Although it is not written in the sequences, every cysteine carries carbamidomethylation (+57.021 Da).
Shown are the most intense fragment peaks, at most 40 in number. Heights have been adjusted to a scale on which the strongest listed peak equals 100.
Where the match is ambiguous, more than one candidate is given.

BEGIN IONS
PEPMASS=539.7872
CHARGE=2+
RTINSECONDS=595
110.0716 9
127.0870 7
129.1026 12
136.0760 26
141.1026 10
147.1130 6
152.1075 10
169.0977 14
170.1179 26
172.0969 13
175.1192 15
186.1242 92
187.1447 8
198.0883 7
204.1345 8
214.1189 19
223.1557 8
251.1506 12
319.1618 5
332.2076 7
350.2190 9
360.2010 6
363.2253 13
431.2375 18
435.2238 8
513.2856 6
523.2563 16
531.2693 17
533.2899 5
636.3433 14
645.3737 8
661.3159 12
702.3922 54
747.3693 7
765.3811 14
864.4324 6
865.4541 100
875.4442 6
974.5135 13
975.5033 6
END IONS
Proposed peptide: NVYGK(+86.04)AANR (90%)
Elemental formula: C46H75N15O15 | Calculated mass: 1077.5567 Da | Explained intensity: 56% | Precursor neutral mass: 1077.560 Da | Residues the ladder does not order: N1-V2, A7-N8
Labelled peaks: 175.1192 is y1 +R, 360.2010 is y3 +AN, 431.2375 is y4 +A, 645.3737 is y5 +K(+86.04), 702.3922 is y6 +G, 865.4541 is y7 +Y, 214.1189 is b2 +NV, 186.1242 is a2, 531.2693 is parent-NH3++, 435.2238 is int(YGK(+86.04)), 136.0760 is imm Y

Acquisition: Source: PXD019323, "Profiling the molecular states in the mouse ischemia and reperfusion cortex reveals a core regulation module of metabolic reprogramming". Sampled organism(s): Mus musculus. The study examines how lactate accumulating during the ischemia stage of ischemic stroke affects brain injury through protein lysine lactylation. Label-free proteome and lactylproteome profiling compared mouse ischemic cortex from sham mice, mice after 6 h ischemia, and mice after 1.5 h ischemia plus 24 h reperfusion, with three replicates per group. Protein digestion was performed with trypsin. Acquisition details: instrument Q Exactive Plus, fragmentation HCD.